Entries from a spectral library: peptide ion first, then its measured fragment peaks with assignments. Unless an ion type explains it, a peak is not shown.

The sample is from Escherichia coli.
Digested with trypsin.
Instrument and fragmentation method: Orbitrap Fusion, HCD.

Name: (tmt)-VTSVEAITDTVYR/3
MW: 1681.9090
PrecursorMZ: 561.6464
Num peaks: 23
136.075 6 imm(Y)
158.092 6 y1-17
175.119 33 y1
201.087 5 int EA
215.138 4 int IT
217.082 6 int TD
300.119 5 int TDT-18
318.129 7 int TDT
321.155 16 y2-17
338.182 10 y2
437.250 9 y3
520.287 6 y4-18
538.298 51 y4
616.392 54 b4
653.324 36 y5
736.362 7 y6-18
745.434 100 b5
754.371 86 y6
788.476 6 a6
816.471 72 b6
867.455 20 y7
938.492 14 y8
1067.535 6 y9
Certainty: near certain

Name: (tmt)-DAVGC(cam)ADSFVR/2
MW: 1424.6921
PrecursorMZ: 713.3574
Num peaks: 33
120.081 18 imm(F)
158.092 6 y1-17
175.119 45 y1
207.113 4 int SF-28
235.108 7 int SF
257.161 14 y2-17
274.187 5 y2
345.203 42 b1
388.246 20 a2
404.123 6 int GC(cam)AD
404.229 4 y3-17
416.240 33 b2
421.256 4 y3
487.314 11 a3
490.277 4 y4-18
508.288 100 y4
515.309 33 b3
572.330 16 b4
694.351 5 y6
704.356 13 prec-18^2
732.360 20 b5
803.397 10 b6
854.380 5 y7
911.403 28 y8
918.424 57 b7
987.445 12 b8-18
1005.455 25 b8
1010.470 17 y9
1081.507 50 y10
1124.529 9 a9
1134.513 6 b9-18
1152.523 14 b9
1251.585 5 b10
Certainty: near certain

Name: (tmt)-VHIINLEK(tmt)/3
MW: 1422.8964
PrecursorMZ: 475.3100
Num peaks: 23
110.071 4 imm(H)
200.139 4 int IN-28
228.134 4 int IN
233.655 16 b2^2
290.197 9 b3^2
301.250 7 a1
329.245 23 b1
346.739 3 b4^2
376.282 29 y1
403.761 8 b5^2
438.308 10 a2
466.303 100 b2
487.314 5 y2-18
505.324 30 y2
551.392 6 a3
579.387 24 b3
618.408 15 y3
692.471 3 b4
715.424 6 y4-17
732.450 24 y4
806.514 3 b5
828.508 2 y5-17
845.534 4 y5
Certainty: near certain

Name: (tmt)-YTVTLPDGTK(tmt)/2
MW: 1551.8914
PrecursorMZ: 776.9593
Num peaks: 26
136.075 8 imm(Y)
201.123 8 int TV
213.086 7 int PD
365.245 15 a1
376.281 24 y1
393.239 31 b1
466.292 7 a2
494.287 34 b2
534.351 79 y3
565.360 13 a3
593.355 27 b3
632.340 10 y4-17
649.377 7 y4
666.408 6 a4
676.392 17 b4-18
694.403 62 b4
746.430 100 y5
767.952 6 prec-18^2
779.492 10 a5
789.477 18 b5-18
807.487 38 b5
859.514 17 y6
960.561 24 y7
1019.566 20 b7
1059.629 10 y8
1160.676 13 y9
Certainty: near certain

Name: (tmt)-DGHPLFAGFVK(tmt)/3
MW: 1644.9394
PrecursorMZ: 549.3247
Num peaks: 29
110.071 2 imm(H)
120.081 6 imm(F)
183.149 17 int PL-28
191.118 1 int FA-28
211.144 9 int PL
219.113 2 int FA
270.145 26 b3^2
276.134 3 int FAG
318.672 23 b4^2
345.203 4 b1
358.213 4 int PLF
374.230 2 a2
375.214 32 b5^2
376.282 30 y1
402.225 13 b2
448.748 12 b6^2
475.350 21 y2
484.267 4 b7^2
511.289 24 a3
512.777 5 b8^2
539.284 100 b3
622.418 10 y3
636.336 1 b4
679.440 34 y4
721.425 2 a5
749.420 3 b5
750.477 27 y5
897.545 26 y6
1010.628 3 y7
Certainty: near certain